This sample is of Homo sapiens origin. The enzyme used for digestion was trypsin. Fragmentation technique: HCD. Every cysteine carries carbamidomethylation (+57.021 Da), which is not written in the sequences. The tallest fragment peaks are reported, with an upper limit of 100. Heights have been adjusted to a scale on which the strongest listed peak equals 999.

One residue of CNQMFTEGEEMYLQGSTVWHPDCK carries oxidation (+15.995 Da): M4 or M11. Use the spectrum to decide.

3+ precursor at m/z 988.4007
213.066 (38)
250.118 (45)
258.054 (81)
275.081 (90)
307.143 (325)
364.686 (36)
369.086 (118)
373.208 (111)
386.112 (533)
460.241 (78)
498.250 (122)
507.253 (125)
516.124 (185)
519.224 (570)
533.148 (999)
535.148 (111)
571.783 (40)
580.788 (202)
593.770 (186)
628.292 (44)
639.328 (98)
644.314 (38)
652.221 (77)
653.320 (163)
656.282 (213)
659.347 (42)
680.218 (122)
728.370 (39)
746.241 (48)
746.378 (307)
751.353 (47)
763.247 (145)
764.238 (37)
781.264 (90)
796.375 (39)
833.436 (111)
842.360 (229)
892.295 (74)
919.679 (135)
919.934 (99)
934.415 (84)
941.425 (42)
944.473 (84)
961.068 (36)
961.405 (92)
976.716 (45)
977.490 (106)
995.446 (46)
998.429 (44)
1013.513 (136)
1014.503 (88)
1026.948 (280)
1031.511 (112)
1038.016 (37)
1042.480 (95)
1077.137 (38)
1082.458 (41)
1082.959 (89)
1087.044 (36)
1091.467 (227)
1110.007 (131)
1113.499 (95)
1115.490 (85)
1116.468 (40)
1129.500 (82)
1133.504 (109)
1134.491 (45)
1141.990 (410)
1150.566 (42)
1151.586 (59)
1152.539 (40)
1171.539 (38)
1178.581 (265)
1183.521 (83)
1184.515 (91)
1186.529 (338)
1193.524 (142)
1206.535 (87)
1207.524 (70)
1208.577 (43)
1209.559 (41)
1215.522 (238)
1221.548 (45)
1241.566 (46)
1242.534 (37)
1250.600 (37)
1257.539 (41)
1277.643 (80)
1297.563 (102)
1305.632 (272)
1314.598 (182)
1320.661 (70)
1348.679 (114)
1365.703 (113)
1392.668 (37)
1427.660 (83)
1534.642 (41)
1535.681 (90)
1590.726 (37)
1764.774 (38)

M11 fits y_17 2+ at 1026.948, y_19 2+ at 1141.990 and y_20 2+ at 1215.522; the alternative, M4, fails to. It is on M11, making the peptide CNQMFTEGEEM[Oxidation]YLQGSTVWHPDCK.

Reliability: probable
Fragment annotation: 258.054 b_2-NH3 | 275.081 b_2 | 307.143 y_2 | 386.112 b_3-NH3 | 519.224 y_4 | 593.770 y_10 2+ | 656.282 y_5 | 842.360 y_6 | 941.425 y_7 | 998.429 y_16 2+ | 1026.948 y_17 2+ | 1042.480 y_8 | 1082.458 y_18-H2O 2+ | 1082.959 y_18-NH3 2+ | 1091.467 y_18 2+ | 1129.500 y_9 | 1141.990 y_19 2+ | 1183.521 y_20-CH4SO 2+ | 1186.529 y_10 | 1206.535 y_20-H2O 2+ | 1215.522 y_20 2+ | 1297.563 y_11-NH3 | 1314.598 y_11 | 1427.660 y_12 | 1590.726 y_13